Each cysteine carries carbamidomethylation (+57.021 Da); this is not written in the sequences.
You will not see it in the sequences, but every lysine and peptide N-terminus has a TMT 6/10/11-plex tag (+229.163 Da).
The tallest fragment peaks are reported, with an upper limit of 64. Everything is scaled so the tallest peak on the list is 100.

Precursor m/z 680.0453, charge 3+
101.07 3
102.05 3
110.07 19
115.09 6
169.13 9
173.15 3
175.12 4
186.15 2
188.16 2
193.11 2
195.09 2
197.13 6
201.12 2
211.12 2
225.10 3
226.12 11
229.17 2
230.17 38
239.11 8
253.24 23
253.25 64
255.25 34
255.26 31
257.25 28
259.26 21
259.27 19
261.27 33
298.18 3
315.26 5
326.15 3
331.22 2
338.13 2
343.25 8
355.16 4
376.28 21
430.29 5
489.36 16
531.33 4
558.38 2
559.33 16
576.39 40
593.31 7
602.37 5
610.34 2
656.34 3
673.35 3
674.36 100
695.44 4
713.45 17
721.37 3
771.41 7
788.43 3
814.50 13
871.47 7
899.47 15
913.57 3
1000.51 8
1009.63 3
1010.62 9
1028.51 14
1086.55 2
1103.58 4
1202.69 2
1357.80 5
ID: LSEDPQEPVTHSLK
Confidence: confident
Modified residues: only the fixed ones
Molecular formula: C84[13C]8H150N20[15N]2O29
Error: -0.4 ppm
Bonds covered: 13 of 13
From protein: Tudor domain-containing protein 1/4/6/7 (MGAL_10B019695, A0A8B6FKG4)
Location: 2205-2218
Organism: Mytilus galloprovincialis
Residues the ladder does not order: none
Explained peaks:
m/z 101.07: immonium Q
m/z 102.05: immonium E
m/z 110.07: immonium H
m/z 169.13: int(PV-CO)
m/z 197.13: int(PV)
m/z 201.12: int(VT)
m/z 211.12: int(TH-CO)
m/z 225.10: int(HS)
m/z 226.12: int(PQ)
m/z 230.17: intact tag
m/z 239.11: int(TH)
m/z 298.18: int(PVT)
m/z 315.26: a1
m/z 326.15: int(THS)
m/z 343.25: b1
m/z 355.16: int(PQE)
m/z 376.28: y1
m/z 430.29: b2
m/z 489.36: y2
m/z 531.33: a3
m/z 558.38: y3-H2O
m/z 559.33: b3
m/z 576.39: y3
m/z 656.34: b4-H2O
m/z 674.36: b4
m/z 695.44: y4-H2O
m/z 713.45: y4
m/z 771.41: b5
m/z 814.50: y5
m/z 871.47: a6
m/z 899.47: b6
m/z 913.57: y6
m/z 1000.51: a7
m/z 1010.62: y7
m/z 1028.51: b7

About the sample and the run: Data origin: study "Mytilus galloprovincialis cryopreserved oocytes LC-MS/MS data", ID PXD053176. Species: Mytilus galloprovincialis. The sample: material: oocytes; multiplexed conditions: seawater control, DMSO 1.5 M, ethylene glycol 1.5 M, each cryoprotectant with flash freezing or monitored slow freezing; fraction: 3. Enzyme used for proteolysis: trypsin. Source instrument: LTQ Orbitrap Elite.